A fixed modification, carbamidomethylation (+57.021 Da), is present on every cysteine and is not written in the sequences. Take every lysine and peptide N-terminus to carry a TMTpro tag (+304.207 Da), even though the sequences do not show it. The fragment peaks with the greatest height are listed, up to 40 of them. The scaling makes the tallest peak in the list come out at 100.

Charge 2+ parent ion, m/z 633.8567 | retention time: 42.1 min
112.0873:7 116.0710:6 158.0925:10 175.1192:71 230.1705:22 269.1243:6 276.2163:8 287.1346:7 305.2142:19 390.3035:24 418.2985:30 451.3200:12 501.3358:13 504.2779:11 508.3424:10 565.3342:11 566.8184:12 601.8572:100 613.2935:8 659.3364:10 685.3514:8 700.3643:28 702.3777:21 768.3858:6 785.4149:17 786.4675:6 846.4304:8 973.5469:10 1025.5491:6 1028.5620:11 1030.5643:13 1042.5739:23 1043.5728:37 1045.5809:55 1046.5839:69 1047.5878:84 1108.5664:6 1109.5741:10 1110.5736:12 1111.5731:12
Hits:
* LM[+15.9949]PTSLER (confidence 98%)
Modifications: oxidation on M2 | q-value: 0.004 | Measured neutral mass: 1265.699 Da
Assignments: imm(R-NH3) 112.0873, y1-NH3 158.0925, y1 175.1192, y2-NH3 287.1346, intact tag 305.2142, a1 390.3035, b1 418.2985, b2-CH4SO 501.3358, y4 504.2779, b2 565.3342, precursor-CH4SO²⁺ 601.8572, y6-NH3 685.3514, y6 702.3777, y7-CH4SO 785.4149, b5-CH4SO 786.4675

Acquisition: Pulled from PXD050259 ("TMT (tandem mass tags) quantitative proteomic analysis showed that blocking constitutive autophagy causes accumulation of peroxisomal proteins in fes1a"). Taxon: Arabidopsis thaliana. The sample: material: seedlings; medium: MS solid medium. Digestion enzyme: trypsin. The fragmentation method was HCD, and the measurements were made on Q Exactive HF.